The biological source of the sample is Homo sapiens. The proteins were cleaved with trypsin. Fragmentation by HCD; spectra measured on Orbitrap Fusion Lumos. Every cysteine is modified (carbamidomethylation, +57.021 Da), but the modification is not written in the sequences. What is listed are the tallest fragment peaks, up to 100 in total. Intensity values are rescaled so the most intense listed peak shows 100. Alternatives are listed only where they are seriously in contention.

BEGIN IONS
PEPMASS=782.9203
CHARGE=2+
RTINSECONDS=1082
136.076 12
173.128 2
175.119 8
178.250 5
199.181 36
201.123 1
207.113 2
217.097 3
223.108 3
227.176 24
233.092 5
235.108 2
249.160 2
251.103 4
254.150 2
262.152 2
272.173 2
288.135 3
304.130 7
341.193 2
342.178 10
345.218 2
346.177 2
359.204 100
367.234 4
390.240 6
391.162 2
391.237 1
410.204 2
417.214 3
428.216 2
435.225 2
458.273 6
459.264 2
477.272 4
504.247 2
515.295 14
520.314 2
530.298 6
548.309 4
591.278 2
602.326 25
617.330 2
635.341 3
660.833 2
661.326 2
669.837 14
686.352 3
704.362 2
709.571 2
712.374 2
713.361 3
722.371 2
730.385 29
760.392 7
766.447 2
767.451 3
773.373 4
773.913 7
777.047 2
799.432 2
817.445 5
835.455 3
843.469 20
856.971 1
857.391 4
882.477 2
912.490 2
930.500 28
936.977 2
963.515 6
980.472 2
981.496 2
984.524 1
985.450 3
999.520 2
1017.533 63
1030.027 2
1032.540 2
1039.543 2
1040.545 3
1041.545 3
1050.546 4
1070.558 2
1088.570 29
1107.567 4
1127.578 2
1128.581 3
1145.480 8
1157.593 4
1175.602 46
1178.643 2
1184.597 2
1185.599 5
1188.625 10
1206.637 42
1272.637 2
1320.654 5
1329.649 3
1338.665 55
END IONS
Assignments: -
Sequence: unidentified